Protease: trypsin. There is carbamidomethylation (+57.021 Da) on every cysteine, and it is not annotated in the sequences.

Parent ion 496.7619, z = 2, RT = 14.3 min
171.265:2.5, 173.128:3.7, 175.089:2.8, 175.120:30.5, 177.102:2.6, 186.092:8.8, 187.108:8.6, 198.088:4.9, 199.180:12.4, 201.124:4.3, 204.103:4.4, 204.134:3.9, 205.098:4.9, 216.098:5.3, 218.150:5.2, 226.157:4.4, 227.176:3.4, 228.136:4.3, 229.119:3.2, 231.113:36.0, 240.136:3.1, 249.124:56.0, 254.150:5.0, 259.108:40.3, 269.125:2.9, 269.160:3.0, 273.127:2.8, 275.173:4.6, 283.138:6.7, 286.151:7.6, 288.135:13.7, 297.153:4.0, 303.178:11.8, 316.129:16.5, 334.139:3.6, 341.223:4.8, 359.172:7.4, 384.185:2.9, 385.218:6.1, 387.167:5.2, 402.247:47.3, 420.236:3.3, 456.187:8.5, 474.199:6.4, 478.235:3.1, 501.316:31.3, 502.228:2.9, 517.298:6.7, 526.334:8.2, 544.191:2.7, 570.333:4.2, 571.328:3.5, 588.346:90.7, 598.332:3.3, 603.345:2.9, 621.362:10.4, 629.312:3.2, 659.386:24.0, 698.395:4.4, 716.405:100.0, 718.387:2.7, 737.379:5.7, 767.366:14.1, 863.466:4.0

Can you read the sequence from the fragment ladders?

Precursor m/z = 496.7619, charge = 2+, neutral mass = 991.509 Da.

Stepping through the y ions from the C-terminus, beginning from water plus a proton (19.018):
y1 175.120: +156.102 = R
y2 303.178: +128.058 = Q
y3 402.247: +99.069 = V
y4 501.316: +99.069 = V
y5 588.346: +87.030 = S
y6 659.386: +71.040 = A
y7 716.405: +57.019 = G
y8 863.466: +147.061 = F
What is left from the last y ion to MH+: 129.05 = E

Peptide match EFGASVVQR; calc. mass 991.509 Da.

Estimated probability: 99%
What each peak is:
  175.120 y1+
  303.178 y2+
  402.247 y3+
  501.316 y4+
  588.346 y5+
  659.386 y6+
  716.405 y7+
  863.466 y8+
  334.139 b3+
  286.151 y2-NH3+
  385.218 y3-NH3+
  570.333 y5-H2O+
  571.328 y5-NH3+
  698.395 y7-H2O+
  259.108 b2-H2O+
  316.129 b3-H2O+
  387.167 b4-H2O+
  474.199 b5-H2O+
  249.124 a2+
  177.102 internal FG-CO
  187.108 internal SV
  198.088 internal GAS-H2O
  205.098 internal FG
  216.098 internal GAS
  228.136 internal VQ